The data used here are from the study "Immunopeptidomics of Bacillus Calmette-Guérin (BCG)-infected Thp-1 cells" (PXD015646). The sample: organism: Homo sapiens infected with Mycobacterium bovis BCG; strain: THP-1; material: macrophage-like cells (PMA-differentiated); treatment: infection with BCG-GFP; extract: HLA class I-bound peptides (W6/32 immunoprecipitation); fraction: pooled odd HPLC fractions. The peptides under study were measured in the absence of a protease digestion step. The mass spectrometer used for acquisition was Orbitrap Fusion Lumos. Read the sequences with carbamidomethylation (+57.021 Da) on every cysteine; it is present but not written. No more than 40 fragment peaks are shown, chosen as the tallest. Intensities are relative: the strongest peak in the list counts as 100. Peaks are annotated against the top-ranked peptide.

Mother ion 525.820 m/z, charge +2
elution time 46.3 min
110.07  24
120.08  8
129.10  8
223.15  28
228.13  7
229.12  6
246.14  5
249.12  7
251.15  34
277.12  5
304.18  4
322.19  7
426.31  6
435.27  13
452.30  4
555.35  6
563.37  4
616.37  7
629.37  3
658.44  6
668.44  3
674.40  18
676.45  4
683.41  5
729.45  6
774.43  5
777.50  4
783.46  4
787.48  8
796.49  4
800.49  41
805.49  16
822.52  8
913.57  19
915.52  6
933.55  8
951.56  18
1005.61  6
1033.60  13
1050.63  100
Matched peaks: 110.07 is immonium H; 223.15 is a2; 228.13 is y2-H2O; 229.12 is y2-NH3; 246.14 is y2; 251.15 is b2; 304.18 is b3-H2O; 322.19 is b3; 426.31 is internal LAIK; 435.27 is b4; 563.37 is b5; 616.37 is y5; 658.44 is b6-H2O; 676.45 is b6; 729.45 is y6; 777.50 is a7; 783.46 is y7-NH3; 787.48 is b7-H2O; 800.49 is y7; 805.49 is b7; 913.57 is y8; 933.55 is b8; 1050.63 is precursor
First choice: HLAIKLEQV (confident, 99%)
Chemical formula: C48H83N13O13; Calculated monoisotopic mass: 1049.6233 Da; Intensity explained: 74%; Bonds covered: 8 of 8; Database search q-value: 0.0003; Protein: DDB1- and CUL4-associated factor 1 (DCAF1, Q9Y4B6); Position in protein: 531-539; Neutral mass: 1049.625 Da; Order taken from the database: none